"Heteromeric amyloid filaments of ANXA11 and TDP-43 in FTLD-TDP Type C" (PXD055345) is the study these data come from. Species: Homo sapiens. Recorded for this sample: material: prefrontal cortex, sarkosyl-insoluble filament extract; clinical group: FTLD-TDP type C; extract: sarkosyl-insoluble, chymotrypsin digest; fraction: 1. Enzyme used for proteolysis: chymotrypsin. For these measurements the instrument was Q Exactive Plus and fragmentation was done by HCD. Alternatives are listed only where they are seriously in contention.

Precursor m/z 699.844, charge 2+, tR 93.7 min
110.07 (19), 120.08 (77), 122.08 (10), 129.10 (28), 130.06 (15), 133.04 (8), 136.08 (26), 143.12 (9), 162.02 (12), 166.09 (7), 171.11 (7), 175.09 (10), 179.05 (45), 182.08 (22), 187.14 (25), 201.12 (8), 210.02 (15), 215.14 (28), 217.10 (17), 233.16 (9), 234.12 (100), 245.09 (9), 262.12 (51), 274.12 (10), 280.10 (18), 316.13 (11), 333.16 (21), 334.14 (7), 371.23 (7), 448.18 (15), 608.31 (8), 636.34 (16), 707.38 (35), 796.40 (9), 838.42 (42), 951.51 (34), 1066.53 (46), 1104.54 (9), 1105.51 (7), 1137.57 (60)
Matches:
- NFADLMARQGLY (very strong)
Mods: none
Monoisotopic mass: 1397.6762 Da
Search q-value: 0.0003
Protein: Synaptic vesicle membrane protein VAT-1 homolog (VAT1, Q99536)
Measured neutral mass: 1397.673 Da
Fragment annotation: 120.08 is imm. F; 136.08 is imm. Y; 143.12 is internal GL-CO; 171.11 is internal GL; 182.08 is y1; 234.12 is a2; 245.09 is b2-NH3; 262.12 is b2; 316.13 is b3-NH3; 333.16 is b3; 334.14 is internal FAD; 448.18 is b4; 636.34 is y5; 707.38 is y6; 838.42 is y7; 951.51 is y8; 1066.53 is y9; 1137.57 is y10